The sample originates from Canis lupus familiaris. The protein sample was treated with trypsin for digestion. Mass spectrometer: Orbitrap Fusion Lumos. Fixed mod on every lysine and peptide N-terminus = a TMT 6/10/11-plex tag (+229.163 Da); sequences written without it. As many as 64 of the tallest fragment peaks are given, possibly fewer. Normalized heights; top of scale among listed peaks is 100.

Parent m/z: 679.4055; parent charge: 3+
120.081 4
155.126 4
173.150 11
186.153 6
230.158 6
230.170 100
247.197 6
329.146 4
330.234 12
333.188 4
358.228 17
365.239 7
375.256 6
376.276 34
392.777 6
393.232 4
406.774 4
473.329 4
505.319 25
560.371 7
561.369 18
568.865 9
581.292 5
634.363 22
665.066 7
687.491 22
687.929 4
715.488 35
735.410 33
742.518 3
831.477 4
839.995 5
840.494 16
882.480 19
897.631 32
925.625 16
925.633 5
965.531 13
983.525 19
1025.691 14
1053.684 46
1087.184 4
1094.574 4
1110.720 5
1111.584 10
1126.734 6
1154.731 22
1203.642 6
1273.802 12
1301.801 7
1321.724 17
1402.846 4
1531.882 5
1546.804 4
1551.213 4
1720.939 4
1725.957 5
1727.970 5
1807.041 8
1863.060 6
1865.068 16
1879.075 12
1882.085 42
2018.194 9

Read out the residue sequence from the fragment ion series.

The neutral mass calculated from the precursor m/z 679.4055 and charge 3+ is 2035.195 Da.

Stepping through the y ions from the C-terminus, beginning from water plus a proton (19.018):
y1 376.276: +357.258 = K(+229.16)
y2 505.319: +129.043 = E
y3 634.363: +129.044 = E
y4 735.410: +101.047 = T
y5 882.480: +147.070 = F
y6 983.525: +101.045 = T
y7 1111.584: +128.059 = Q
y9 1321.724: +210.140 = a gap that may be L/I + P (this step gives no order)
Mass difference, last y ion to MH+: 714.48 = a gap that may be K(+229.16) + Q, after taking off the terminal +229.16 (this step gives no order)

Reading from the N-terminal end, the b series starts at a proton (1.007):
b1 358.228: +357.221 = Q with the terminal +229.16
b2 715.488: +357.260 = K(+229.16)
b4 925.625: +210.137 = a gap that may be L/I + P (this step gives no order)
b5 1053.684: +128.059 = Q
b6 1154.731: +101.047 = T
b7 1301.801: +147.070 = F
b8 1402.846: +101.045 = T
b9 1531.882: +129.036 = E
Delta mass, final b ion to full peptide (MH+ minus water): 486.31 = a gap that may be E + K(+229.16) (this step gives no order)

What the steps support is QK[210.137 Da]QTFTEEK; they leave the rest open.

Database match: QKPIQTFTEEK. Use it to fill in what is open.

PI accounts for the 210.137 gap (calc. 210.137).
Whole peptide: calculated 2035.192 Da, measured 2035.195.

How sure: almost certain, 99%
Peak labels: [(120.081, "immonium F"), (230.170, "whole tag"), (330.234, "a1"), (358.228, "b1"), (376.276, "y1"), (406.774, "b3^2+"), (505.319, "y2"), (568.865, "b6-18^2+"), (634.363, "y3"), (687.491, "a2"), (715.488, "b2"), (735.410, "y4"), (831.477, "y10-17^2+"), (839.995, "y10^2+"), (882.480, "y5"), (897.631, "a4"), (925.625, "b4"), (983.525, "y6"), (1025.691, "a5"), (1053.684, "b5"), (1111.584, "y7"), (1126.734, "a6"), (1154.731, "b6"), (1273.802, "a7"), (1301.801, "b7"), (1321.724, "y9"), (1402.846, "b8"), (1531.882, "b9")]